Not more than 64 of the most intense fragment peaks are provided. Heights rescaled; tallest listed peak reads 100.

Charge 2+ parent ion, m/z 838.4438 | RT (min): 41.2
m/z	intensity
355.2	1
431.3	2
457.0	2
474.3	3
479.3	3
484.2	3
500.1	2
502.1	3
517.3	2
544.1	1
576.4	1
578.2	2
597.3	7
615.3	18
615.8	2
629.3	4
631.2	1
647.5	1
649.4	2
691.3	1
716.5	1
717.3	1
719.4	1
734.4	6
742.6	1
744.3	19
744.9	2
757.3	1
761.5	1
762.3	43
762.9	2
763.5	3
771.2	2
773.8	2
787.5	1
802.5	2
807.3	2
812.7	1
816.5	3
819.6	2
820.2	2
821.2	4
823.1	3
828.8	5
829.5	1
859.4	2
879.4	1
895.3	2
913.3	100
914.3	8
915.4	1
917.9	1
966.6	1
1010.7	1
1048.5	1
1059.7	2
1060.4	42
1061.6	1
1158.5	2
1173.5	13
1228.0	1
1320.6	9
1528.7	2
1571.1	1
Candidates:
  RVLDMEGKDEELIK with an M+1 precursor - doubtful, 30%
Precursor neutral mass: 1674.873 Da (M+1 peak)
Matched peaks:
1060.4 y9
744.3 b6
615.3 b5
1173.5 b10
597.3 b5-H2O
828.8 prec-H2O(2+)
502.1 y4
1528.7 b13
1061.6 y9 iso1

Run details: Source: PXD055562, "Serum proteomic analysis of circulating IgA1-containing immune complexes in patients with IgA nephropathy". The origin of the sample is Homo sapiens. Digestion protease: trypsin. Source instrument: LTQ Orbitrap Velos. Fragment tolerance: 0.5 m/z.